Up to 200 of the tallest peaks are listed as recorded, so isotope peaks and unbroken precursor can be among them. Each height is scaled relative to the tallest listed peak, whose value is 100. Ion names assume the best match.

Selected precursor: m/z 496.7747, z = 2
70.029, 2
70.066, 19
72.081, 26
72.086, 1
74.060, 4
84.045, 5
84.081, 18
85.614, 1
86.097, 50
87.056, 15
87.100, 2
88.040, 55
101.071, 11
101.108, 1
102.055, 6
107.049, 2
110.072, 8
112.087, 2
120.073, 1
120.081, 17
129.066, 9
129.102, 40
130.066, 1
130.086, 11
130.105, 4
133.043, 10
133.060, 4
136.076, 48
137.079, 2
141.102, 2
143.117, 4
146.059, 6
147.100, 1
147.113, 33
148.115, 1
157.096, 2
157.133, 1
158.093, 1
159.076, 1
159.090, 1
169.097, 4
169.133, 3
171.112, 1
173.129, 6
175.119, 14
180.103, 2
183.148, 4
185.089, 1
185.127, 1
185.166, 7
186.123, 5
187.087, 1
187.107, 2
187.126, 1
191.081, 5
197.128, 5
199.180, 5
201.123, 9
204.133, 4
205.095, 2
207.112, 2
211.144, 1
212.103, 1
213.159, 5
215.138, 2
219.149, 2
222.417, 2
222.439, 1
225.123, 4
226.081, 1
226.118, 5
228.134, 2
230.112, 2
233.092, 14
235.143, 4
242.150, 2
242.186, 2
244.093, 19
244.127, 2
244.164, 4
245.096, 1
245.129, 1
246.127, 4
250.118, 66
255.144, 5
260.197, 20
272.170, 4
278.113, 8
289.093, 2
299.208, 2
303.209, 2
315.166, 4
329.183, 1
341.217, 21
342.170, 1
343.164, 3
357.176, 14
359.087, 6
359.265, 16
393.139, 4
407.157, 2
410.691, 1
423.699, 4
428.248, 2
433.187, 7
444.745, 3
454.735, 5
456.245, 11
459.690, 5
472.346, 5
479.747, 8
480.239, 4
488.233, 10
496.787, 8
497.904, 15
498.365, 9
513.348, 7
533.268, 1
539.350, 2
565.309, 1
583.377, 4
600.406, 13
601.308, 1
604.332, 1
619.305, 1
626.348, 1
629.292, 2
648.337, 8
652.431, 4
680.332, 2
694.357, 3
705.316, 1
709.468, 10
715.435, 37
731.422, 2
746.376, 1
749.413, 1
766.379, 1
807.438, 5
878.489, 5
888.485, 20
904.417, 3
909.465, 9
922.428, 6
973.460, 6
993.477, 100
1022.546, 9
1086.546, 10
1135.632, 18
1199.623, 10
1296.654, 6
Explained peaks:
  250.12 a2
  88.04 imm D
  86.10 imm L/I
  136.08 imm Y
  129.10 y1-H2O
  715.44 y6
  147.11 y1
  72.08 imm V
  341.22 int QIV
  260.20 y2
  84.08 imm K-NH3
  359.27 y3
  87.06 a1
  357.18 int DQI
  600.41 y5
  456.25 int DQIV
  101.07 imm Q
  130.09 y1-NH3
  278.11 b2
  472.35 y4
  84.05 imm Q-NH3
  878.49 y7
  130.11 y1-H2O isotope
  393.14 b3
  583.38 y5-NH3
  87.10 imm L/I isotope
  407.16 int YDQ
  137.08 imm Y isotope
  242.19 y2-H2O
  101.11 imm K
  148.12 y1 isotope
Peptide call: NYDQIVLK
Conf.: 99%
Precursor mass error: +1.0 ppm | Matched intensity: 47% | Backbone bonds with an ion: 7 of 7 | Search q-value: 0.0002

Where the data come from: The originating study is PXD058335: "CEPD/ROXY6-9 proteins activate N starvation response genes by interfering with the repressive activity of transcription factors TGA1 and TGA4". The sample analysed here came from Arabidopsis thaliana. Sample details: strain: Col-0; material: root; treatment: biotin 150 µM, 1 h; extract: streptavidin pull-down of biotinylated proteins. Peptides were produced with trypsin as the protease. MS used: Q Exactive HF. Fragments with a clear isotope pattern were recalculated as singly charged ions.